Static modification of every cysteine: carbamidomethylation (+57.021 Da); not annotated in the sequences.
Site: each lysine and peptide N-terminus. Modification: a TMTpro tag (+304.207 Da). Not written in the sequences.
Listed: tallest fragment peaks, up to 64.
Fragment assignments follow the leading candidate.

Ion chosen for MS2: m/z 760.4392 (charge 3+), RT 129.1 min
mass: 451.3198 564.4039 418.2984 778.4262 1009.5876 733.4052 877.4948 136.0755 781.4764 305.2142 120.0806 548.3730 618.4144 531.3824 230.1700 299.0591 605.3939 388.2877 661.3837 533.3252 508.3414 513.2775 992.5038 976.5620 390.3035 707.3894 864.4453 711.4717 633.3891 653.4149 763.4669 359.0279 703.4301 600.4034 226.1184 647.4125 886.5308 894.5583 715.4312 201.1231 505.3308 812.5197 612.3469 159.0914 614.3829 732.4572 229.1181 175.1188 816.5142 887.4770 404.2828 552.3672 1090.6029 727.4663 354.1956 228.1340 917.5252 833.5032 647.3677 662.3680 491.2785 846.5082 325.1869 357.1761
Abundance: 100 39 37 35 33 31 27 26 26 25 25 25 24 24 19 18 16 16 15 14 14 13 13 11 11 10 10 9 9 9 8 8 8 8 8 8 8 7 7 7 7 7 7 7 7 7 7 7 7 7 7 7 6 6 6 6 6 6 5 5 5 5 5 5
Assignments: y1+ = 451.3198, y2+ = 614.3829, y3+ = 715.4312, b2+ = 505.3308, b3+ = 633.3891, b5+ = 833.5032, b8+ = 1090.6029, b6-H2O+ = 886.5308, a3+ = 605.3939, immonium F = 120.0806, immonium Y = 136.0755, cleaved tag = 305.2142
Interpretation: SLQLSAEGFLTLTYK 98%
Modifications: only the fixed ones
Chemical formula: C93[13C]14H173N19[15N]4O30
Calculated monoisotopic mass: 2278.3070 Da
Error: -4.9 ppm
Intensity explained: 27%
Bond coverage: 7 of 14
Protein: Cation-independent mannose-6-phosphate receptor (Igf2r, Q07113)
Organism: Mus musculus
Neutral mass: 2278.296 Da

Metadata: The specimen is from Mus musculus. Conditions of this sample: material: chondrocytes; extract: total protein (unenriched); fraction: 08. Digestion of the proteins employed trypsin. Acquired on Orbitrap Fusion Lumos.